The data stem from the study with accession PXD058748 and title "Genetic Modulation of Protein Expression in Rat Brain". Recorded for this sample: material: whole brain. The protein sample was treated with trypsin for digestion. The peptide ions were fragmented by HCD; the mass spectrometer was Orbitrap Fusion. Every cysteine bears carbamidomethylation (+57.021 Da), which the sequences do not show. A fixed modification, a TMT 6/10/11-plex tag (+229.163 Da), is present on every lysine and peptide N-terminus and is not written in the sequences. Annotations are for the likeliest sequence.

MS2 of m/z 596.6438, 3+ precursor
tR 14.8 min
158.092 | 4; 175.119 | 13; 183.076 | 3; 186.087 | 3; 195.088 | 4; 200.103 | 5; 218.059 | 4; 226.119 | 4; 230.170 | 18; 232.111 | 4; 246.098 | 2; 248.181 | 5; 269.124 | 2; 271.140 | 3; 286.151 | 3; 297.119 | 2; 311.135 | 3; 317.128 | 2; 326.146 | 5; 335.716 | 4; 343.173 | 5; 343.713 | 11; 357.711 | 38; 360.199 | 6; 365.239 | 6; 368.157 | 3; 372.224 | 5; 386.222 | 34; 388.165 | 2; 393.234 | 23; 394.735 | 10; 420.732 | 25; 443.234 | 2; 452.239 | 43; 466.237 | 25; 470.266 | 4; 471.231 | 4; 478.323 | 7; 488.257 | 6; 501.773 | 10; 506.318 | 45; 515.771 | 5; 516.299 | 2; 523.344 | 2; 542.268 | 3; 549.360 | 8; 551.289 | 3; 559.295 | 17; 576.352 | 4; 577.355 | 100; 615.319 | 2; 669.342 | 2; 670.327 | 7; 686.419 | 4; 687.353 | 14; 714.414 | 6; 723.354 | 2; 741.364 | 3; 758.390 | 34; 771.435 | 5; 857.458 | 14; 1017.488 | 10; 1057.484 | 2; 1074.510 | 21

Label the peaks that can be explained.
[(175.12, "y1"), (360.20, "y3"), (488.26, "y4"), (559.30, "y5"), (687.35, "y6"), (758.39, "y7"), (857.46, "y8"), (1017.49, "y9"), (1074.51, "y10"), (393.23, "b1"), (506.32, "b2"), (577.36, "b3"), (714.41, "b4"), (357.71, "b4 2+"), (771.44, "b5"), (386.22, "b5 2+"), (466.24, "b6 2+"), (515.77, "b7 2+"), (551.29, "b8 2+"), (615.32, "b9 2+"), (158.09, "y1-NH3"), (286.15, "y2-NH3"), (343.17, "y3-NH3"), (471.23, "y4-NH3"), (542.27, "y5-NH3"), (670.33, "y6-NH3"), (741.36, "y7-NH3"), (1057.48, "y10-NH3"), (365.24, "a1"), (478.32, "a2"), (549.36, "a3"), (686.42, "a4"), (186.09, "int. QG"), (195.09, "int. HG"), (200.10, "int. AQ"), (218.06, "int. GC"), (271.14, "int. AQA"), (317.13, "int. GCV"), (388.17, "int. GCVA"), (230.17, "whole tag")]

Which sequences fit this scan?
- YLAHGCVAQAQGQR (confidence 0.99)

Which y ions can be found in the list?
y1, y3, y4, y5, y6, y7, y8, y9 and y10.

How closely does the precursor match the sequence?
The m/z should be 596.6439 in theory, so the error is -0.2 ppm.

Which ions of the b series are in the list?
b1, b2, b3, b4, b5, b6, b7, b8 and b9.